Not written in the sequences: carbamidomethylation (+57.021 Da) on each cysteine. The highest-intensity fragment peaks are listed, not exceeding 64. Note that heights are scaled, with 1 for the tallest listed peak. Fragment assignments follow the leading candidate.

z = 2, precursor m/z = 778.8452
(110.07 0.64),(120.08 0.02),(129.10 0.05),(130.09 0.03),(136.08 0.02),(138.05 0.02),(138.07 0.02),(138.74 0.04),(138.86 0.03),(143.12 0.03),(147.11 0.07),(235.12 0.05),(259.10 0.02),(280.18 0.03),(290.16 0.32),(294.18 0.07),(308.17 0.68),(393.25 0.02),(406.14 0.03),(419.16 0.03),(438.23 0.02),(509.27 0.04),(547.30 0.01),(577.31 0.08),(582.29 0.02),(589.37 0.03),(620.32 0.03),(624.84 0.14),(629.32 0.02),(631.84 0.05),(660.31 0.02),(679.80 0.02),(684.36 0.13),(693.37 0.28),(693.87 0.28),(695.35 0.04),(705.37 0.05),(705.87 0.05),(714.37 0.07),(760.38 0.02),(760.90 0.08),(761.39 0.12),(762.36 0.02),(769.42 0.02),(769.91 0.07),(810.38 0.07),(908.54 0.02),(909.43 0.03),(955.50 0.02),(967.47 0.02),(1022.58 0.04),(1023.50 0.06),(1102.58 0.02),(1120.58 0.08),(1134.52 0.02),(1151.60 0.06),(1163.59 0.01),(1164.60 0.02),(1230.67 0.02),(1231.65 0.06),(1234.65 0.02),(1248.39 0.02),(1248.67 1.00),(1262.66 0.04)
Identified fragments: 147.11 y1 +K, 438.23 y3 +QY, 509.27 y4 +A, 695.35 y5 +W, 810.38 y6 +D, 1023.50 y8 +NV, 259.10 b3 +SGN, 406.14 b4 +M[+15.9949], 129.10 y1-H2O, 130.09 y1-NH3, 1134.52 y9-NH3, 136.08 imm. Y
Peptide candidates: {"SGNM[+15.9949]QNVDWAQYK": "90%"}
PTMs: oxidation on M4
Theoretical neutral mass: 1555.6725 Da
Precursor error: +2.1 ppm
Bond coverage: 8 of 12
Neutral mass: 1555.676 Da
Order not fixed by the main ion series: S1-N3, N6-V7, Q11-Y12
Likely also present: GIHPENYRPVVFK [z=2] - 294.18 y2, 308.17 b3, 393.25 y3, 589.37 y5, 908.54 y7, 967.47 b8, 1022.58 y8, 1163.59 b10, 1248.67 y10, 1262.66 b11

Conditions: Protease for the digest: trypsin. The spectra come from Orbitrap Exploris 480, and fragmentation was by HCD.